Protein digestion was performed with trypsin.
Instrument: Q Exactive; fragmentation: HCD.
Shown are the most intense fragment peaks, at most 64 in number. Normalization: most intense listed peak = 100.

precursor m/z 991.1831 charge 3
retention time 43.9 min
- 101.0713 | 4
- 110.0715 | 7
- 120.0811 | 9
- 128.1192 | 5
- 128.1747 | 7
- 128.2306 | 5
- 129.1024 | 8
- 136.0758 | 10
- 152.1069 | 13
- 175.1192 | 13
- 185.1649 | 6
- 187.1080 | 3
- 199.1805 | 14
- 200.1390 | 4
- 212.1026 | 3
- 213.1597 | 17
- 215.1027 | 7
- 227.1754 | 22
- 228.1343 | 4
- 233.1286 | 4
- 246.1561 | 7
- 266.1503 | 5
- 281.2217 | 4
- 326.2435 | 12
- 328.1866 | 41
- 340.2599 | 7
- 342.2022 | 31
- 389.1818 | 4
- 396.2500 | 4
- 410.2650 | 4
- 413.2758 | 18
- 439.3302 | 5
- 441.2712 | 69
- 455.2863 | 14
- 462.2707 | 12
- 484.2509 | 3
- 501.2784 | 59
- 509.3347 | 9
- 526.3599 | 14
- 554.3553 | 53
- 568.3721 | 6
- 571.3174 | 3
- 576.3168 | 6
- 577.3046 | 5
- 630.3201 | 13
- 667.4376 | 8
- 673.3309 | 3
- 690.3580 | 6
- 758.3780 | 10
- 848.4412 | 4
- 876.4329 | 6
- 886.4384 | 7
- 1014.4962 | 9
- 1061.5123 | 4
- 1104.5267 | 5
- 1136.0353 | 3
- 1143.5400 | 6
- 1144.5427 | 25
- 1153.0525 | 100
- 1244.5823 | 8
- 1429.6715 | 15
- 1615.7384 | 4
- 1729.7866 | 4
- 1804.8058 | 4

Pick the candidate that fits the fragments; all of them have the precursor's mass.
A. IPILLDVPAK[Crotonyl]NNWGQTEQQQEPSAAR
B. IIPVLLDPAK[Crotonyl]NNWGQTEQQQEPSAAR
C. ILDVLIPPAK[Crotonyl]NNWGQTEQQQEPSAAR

Choice C, ILDVLIPPAK[Crotonyl]NNWGQTEQQQEPSAAR. Matching b and y ions: 13 for A, 14 for B and 19 for C.

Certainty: confident, 99%
Peak assignments: 101.0713 immonium Q | 175.1192 y1 | 185.1649 internal-VL-CO | 187.1080 internal-DV-CO | 199.1805 a2 | 213.1597 internal-VL | 215.1027 internal-DV | 227.1754 b2 | 246.1561 y2 | 266.1503 internal-PPA | 326.2435 internal-VLI | 328.1866 internal-LDV | 342.2022 b3 | 413.2758 a4 | 441.2712 b4 | 462.2707 internal-PPAK[Crotonyl] | 484.2509 y5-NH3 | 501.2784 y5 | 526.3599 a5 | 554.3553 b5 | 576.3168 internal-PPAK[Crotonyl]N | 630.3201 y6 | 667.4376 b6 | 690.3580 internal-PPAK[Crotonyl]NN | 758.3780 y7 | 886.4384 y8 | 1014.4962 y9 | 1104.5267 y19++ | 1143.5400 y10 | 1144.5427 y20-NH3++ | 1153.0525 y20++ | 1244.5823 y11 | 1429.6715 y13 | 1615.7384 y14 | 1729.7866 y15